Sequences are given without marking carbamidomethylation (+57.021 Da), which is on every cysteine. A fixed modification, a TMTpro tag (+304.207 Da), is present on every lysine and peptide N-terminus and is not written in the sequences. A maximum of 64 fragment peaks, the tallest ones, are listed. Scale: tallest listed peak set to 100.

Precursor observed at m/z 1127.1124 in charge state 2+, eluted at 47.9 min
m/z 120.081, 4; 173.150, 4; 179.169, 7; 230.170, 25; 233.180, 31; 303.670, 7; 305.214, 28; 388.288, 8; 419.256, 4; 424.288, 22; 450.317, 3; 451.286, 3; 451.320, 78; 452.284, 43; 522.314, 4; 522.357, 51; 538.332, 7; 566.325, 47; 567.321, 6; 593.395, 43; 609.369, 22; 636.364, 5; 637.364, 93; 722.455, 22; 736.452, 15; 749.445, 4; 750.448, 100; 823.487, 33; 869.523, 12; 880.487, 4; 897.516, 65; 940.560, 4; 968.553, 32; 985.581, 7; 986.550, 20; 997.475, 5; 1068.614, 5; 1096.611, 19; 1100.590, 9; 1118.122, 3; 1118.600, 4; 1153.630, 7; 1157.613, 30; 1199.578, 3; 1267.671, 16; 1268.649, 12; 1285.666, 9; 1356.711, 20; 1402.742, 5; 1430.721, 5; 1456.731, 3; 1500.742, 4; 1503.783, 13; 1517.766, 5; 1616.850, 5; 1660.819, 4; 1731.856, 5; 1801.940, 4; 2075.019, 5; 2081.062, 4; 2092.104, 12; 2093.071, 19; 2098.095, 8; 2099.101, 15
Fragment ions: 120.081 [imm(F)]; 305.214 [whole tag]; 424.288 [a(1)]; 451.320 [y(1)]; 452.284 [b(1)]; 522.357 [y(2)]; 538.332 [a(2)]; 566.325 [b(2)]; 593.395 [y(3)]; 609.369 [a(3)]; 637.364 [b(3)]; 722.455 [a(4)]; 736.452 [y(4)]; 750.448 [b(4)]; 823.487 [y(5)]; 869.523 [a(5)]; 880.487 [b(5)-17]; 897.516 [b(5)]; 940.560 [a(6)]; 968.553 [b(6)]; 986.550 [y(6)]; 1068.614 [a(7)]; 1096.611 [b(7)]; 1100.590 [y(7)]; 1118.600 [precursor-17^2+]; 1153.630 [b(8)]; 1157.613 [y(8)]; 1267.671 [b(9)]; 1268.649 [y(9)-17]; 1285.666 [y(9)]; 1356.711 [y(10)]; 1500.742 [b(11)-17]; 1503.783 [y(11)]; 1517.766 [b(11)]; 1616.850 [y(12)]; 1660.819 [b(12)]; 1731.856 [b(13)]; 1801.940 [y(14)]
Assignment: FNALFAQGNYSE[Methyl]AAK
Estimated confidence: fairly high
Also possible: none found
Modified residues: methylation on E12
Elemental formula: C91[13C]14H159N21[15N]4O29
Error: +0.7 ppm
Matched intensity: 82%
Source protein: Clathrin heavy chain 1 (CLTC, Q00610)
Taxon: Homo sapiens
Residues the ladder does not order: none

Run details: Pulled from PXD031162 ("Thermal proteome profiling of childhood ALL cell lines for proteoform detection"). Organism of origin: Homo sapiens. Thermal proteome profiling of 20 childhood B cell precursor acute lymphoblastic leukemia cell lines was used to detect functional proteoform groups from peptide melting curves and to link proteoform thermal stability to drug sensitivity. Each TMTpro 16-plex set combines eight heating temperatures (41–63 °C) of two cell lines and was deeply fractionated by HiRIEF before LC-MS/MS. Sample conditions: material: cells; health: childhood B cell precursor acute lymphoblastic leukemia; extract: soluble protein after heat treatment; fraction: 56. Digestion enzyme: trypsin. The mass spectrometer used was Q Exactive HF, with HCD as the fragmentation method.